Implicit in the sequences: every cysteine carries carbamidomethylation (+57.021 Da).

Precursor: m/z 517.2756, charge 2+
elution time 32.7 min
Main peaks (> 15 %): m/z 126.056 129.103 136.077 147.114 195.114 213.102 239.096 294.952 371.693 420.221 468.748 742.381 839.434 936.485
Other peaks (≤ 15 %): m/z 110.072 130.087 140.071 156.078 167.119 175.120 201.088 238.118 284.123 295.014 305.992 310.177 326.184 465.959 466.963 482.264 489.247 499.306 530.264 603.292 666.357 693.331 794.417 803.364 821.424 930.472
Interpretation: PPPPYTAYK
Posterior probability: 99%
Could also be: none close
PTMs: none
Monoisotopic mass: 1032.5280 Da
Precursor error: +8.3 ppm
Explained intensity: 66%
Cleavages seen: 6 of 8
Protein: Integral membrane protein DGCR2/IDD (DGCR2, P98153)
Species: Homo sapiens
Measured neutral mass: 1032.537 Da
Order not shown by the fragments: P4-Y5, T6-A7
Peak labels: y1 +K 147.114, y2 +Y 310.177, y4 +TA 482.264, y6 +PY 742.381, y6(2+) 371.693, y7 +P 839.434, y7(2+) 420.221, y8 +P 936.485, y8(2+) 468.748, b2 +PP 195.114, y1-18 129.103, y1-17 130.087, y7-18 821.424, a2 167.119, internal PPYTA 530.264, internal PPYTAY 693.331, immonium Y 136.077

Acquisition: Taxon: Homo sapiens. Dissociation method: HCD.